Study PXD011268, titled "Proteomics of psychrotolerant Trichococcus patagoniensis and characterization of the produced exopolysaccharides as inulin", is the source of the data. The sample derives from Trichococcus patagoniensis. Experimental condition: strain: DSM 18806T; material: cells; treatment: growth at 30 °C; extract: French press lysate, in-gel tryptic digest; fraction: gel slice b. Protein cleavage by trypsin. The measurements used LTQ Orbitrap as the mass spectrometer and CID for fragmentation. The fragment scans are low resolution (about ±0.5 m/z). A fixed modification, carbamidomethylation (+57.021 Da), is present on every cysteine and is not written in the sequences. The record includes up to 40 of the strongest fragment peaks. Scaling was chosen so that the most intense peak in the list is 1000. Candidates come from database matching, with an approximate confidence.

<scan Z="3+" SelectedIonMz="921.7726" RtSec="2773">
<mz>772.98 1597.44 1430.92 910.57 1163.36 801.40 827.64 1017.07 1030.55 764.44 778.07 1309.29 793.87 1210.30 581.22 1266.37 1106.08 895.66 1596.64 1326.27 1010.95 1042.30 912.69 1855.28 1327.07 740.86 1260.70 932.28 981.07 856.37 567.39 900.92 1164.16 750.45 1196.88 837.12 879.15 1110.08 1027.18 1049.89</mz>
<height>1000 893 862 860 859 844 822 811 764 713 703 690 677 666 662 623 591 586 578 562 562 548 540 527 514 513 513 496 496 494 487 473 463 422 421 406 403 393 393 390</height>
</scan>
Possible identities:
* AAAMYASGIDVIYQAAGDSGNGVFSEAK (90%)
Modifications: none
Molecular formula: C120H183N31O42S
Calculated mass: 2762.2858 Da
Precursor error: +3.7 ppm
Explained intensity: 22%
Bonds covered: 7 of 27
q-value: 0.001
Precursor neutral mass: 2762.296 Da
Residues the ladder does not order: A1-M4, Y5-S7, G8-I12, Y13-A16, D18-G22, F24-K28
What each peak is: 581.22 y5, 827.64 b17(2+), 1042.30 b22(2+), 1049.89 y21(2+), 1163.36 b12, 1210.30 y24(2+), 1309.29 b27(2+) or y14, 1596.64 b16